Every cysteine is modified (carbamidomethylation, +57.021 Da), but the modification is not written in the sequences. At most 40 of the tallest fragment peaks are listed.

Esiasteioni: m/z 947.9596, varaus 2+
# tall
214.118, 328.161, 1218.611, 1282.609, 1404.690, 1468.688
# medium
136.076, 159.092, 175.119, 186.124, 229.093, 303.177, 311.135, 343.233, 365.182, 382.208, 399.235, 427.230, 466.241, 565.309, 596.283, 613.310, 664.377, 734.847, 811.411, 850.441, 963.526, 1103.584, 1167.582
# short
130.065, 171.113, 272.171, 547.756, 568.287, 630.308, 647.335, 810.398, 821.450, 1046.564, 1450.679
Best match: VNNVWN[Deamidated]GM[Oxidation]IGEVVYQR
Probability correct: 0.99
Could also be: nothing close
Calculated mass: 1893.9043 Da
Mass error: +0.2 ppm
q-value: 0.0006
Protein's organism: Mus musculus
Stretches of unproven order: V1-N2, G7-M8, G10-E11
Assignments:
175.119	y1+
303.177	y2+
466.241	y3+
565.309	y4+
664.377	y5+
850.441	y7+
963.526	y8+
1167.582	y10+
1282.609	y11+
1468.688	y12+
734.847	y12++
214.118	b2+
328.161	b3+
427.230	b4+
613.310	b5+
1046.564	y9-CH4SO+
1103.584	y10-CH4SO+
1218.611	y11-CH4SO+
1404.690	y12-CH4SO+
1450.679	y12-H2O+
311.135	b3-NH3+
596.283	b5-NH3+
186.124	a2+
399.235	a4+
171.113	internal-IG
229.093	internal-NN
136.076	imm(Y)
159.092	imm(W)

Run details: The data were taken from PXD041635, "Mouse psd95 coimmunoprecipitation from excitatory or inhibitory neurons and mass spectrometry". Taxonomy: Mus musculus. Conditions of this sample: genotype: PSD95-GFP knock-in, Cre in CaMKII excitatory neurons; neuron type: excitatory; extract: GFP nanobody pull-down of PSD95 complexes. Digested with trypsin. Setup: LTQ, HCD.